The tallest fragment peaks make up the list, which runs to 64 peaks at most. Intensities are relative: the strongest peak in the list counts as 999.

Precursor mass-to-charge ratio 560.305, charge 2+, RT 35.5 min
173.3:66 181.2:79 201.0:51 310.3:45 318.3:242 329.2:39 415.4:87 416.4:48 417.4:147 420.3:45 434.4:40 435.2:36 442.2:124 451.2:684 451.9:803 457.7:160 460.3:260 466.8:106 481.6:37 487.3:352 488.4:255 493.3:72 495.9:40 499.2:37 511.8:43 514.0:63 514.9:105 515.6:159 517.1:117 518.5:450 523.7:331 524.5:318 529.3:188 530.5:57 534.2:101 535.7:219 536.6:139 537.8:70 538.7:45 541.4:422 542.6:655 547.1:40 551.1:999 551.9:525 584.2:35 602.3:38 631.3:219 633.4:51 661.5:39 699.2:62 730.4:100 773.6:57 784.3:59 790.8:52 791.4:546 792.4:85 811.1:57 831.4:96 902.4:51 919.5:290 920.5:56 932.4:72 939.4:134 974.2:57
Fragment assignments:
181.2  y1+
318.3  y2+
417.4  y3+
518.5  y4+
631.3  y5+
791.4  y6+
919.5  y7+
460.3  y7++
517.1  y8++
201.0  b2+
329.2  b3+
602.3  b5+
939.4  b8+
902.4  y7-NH3+
584.2  b5-H2O+
784.3  b7-H2O+
173.3  a2+
551.1  p-H2O++
792.4  y6+ isotope
920.5  y7+ isotope
First choice: SIQC[+57.0215]LTVHR[+6.0201] [confident, 99%]
Elemental formula: C40[13C]6H80N16O14S
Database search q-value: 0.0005
Protein's organism: Mus musculus
Precursor neutral mass: 1118.595 Da
Order not shown by the fragments: none

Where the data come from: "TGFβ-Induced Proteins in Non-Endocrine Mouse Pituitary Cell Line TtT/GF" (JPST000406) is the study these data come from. The material is from Mus musculus. The sample: strain: TtT/GF; material: cultured cells; silac mix: vehicle (light) and SB431542 TGFβ receptor I inhibitor (heavy); fraction: fraction 21. Proteolysis was carried out with trypsin. Tandem mass spectra were obtained on LTQ Orbitrap. MS2 resolution: low (0.5 m/z tolerance).